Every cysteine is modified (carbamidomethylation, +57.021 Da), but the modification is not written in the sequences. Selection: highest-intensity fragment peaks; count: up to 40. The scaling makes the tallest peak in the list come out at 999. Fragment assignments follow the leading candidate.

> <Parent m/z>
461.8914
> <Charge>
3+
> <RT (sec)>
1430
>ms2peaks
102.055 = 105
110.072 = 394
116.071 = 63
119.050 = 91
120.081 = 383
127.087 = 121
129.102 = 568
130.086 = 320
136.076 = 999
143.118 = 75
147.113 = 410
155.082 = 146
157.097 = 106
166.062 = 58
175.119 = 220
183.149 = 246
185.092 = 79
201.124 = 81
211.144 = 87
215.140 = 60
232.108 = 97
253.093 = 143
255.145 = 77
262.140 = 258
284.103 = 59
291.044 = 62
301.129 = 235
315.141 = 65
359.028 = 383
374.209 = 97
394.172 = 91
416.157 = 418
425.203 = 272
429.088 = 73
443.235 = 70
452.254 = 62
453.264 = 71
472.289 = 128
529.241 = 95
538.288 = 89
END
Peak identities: 110.072: immonium H | 127.087: GP-CO internal | 129.102: y1-H2O | 130.086: y1-NH3 | 136.076: immonium Y | 147.113: y1 | 155.082: GP internal | 183.149: PI-CO internal | 211.144: PI internal | 253.093: HD internal | 262.140: y2 | 301.129: b2 | 374.209: PIY internal | 416.157: b3 | 425.203: y3 | 529.241: b4 | 538.288: y4
Interpretation: YHDLYGPIYDK
Chance of being right: 0.99
Mods: none; Error: +1.2 ppm; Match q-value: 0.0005; From protein: Nucleosome assembly protein (PF3D7_1203700, Q8I608); Residues: 71-81; Protein's organism: Plasmodium falciparum

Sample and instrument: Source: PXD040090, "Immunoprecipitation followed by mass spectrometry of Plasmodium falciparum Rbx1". Sampled organism(s): Plasmodium falciparum 3D7. Sample details: genotype: episomal PfRbx1-myc expression; treatment: Myc-Trap immunoprecipitation; extract: anti-Myc immunoprecipitate eluate. Digestion enzyme: trypsin. Mass spectrometer: Q Exactive HF. Fragmentation method: HCD.